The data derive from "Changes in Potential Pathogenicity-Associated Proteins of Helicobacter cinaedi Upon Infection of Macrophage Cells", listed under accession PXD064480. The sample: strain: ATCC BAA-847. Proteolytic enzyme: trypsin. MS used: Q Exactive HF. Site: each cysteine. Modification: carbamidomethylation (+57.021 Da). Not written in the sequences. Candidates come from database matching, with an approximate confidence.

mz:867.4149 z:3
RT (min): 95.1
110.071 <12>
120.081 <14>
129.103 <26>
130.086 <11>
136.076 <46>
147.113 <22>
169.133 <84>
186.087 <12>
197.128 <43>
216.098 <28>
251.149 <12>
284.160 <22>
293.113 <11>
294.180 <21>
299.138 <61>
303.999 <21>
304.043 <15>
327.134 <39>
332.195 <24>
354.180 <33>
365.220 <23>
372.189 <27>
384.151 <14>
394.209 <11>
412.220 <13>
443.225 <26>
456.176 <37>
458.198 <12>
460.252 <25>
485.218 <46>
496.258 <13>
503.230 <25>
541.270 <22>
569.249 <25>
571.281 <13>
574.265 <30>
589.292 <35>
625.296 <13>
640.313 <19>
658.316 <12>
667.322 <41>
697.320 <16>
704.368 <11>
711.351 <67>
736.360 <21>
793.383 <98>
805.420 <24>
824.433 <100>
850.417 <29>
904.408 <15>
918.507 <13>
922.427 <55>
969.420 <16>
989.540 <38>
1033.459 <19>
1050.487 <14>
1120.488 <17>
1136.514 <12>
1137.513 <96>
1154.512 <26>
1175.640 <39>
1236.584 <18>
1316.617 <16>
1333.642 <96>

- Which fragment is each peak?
  y1 +K at 147.113, y3 +NA at 332.195, y4 +Q at 460.252, y5 +E at 589.292, y6 +F at 736.360, y7 +G at 793.383, y8 +E at 922.427, y9 +Q at 1050.487, y10 +S at 1137.513, y11 +V at 1236.584, y12 +P at 1333.642, y12^2 at 667.322, b2 +YY at 327.134, b3 +E at 456.176, b5 +LQ at 697.320, b10 at 1154.512, y1-H2O at 129.103, y1-NH3 at 130.086, y4-NH3 at 443.225, y5-H2O at 571.281, y8-H2O at 904.408, y9-NH3 at 1033.459, y10-NH3 at 1120.488, y12-NH3 at 1316.617, y12-H2O^2 at 658.316, a2 at 299.138, int. PV-CO at 169.133, int. NA at 186.087, int. PV at 197.128, int. QS at 216.098, int. PVS at 284.160, int. YE at 293.113, int. PVSQ at 412.220, imm. F at 120.081, imm. Y at 136.076

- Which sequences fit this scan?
  YYELQSNAQGLPVSQEGFEQNAK [99%]